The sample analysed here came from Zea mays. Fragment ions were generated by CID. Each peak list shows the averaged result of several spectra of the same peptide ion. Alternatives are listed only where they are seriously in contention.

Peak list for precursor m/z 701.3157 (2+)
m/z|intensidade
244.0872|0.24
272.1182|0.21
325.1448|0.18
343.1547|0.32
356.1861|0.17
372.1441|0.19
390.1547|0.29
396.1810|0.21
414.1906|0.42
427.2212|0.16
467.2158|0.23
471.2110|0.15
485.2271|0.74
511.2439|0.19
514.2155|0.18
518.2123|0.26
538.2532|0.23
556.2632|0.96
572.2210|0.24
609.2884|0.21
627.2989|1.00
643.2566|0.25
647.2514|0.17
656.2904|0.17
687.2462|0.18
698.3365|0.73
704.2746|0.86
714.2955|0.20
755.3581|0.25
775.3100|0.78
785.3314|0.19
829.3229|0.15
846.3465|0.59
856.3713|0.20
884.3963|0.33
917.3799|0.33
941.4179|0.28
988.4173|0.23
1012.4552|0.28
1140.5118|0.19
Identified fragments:
390.1547: y3 +QEN
518.2123: y5 +GA
647.2514: y6 +E
704.2746: y7 +G
775.3100: y8 +A
846.3465: y9 +A
917.3799: y10 +A
988.4173: y11 +A
272.1182: b3 +EAA
343.1547: b4 +A
414.1906: b5 +A
485.2271: b6 +A
556.2632: b7 +A
627.2989: b8 +A
698.3365: b9 +A
755.3581: b10 +G
884.3963: b11 +E
941.4179: b12 +G
1012.4552: b13 +A
1140.5118: b14 +Q
244.0872: y2-H2O
372.1441: y3-H2O
687.2462: y7-NH3
829.3229: y9-NH3
325.1448: b4-H2O
396.1810: b5-H2O
467.2158: b6-H2O
538.2532: b7-H2O
609.2884: b8-H2O
Ranking:
* EAAAAAAAAGEGAQEN 0.99
Mods: none | Calculated mass: 1400.6168 Da | Explained intensity: 84% | Bond coverage: 12 of 15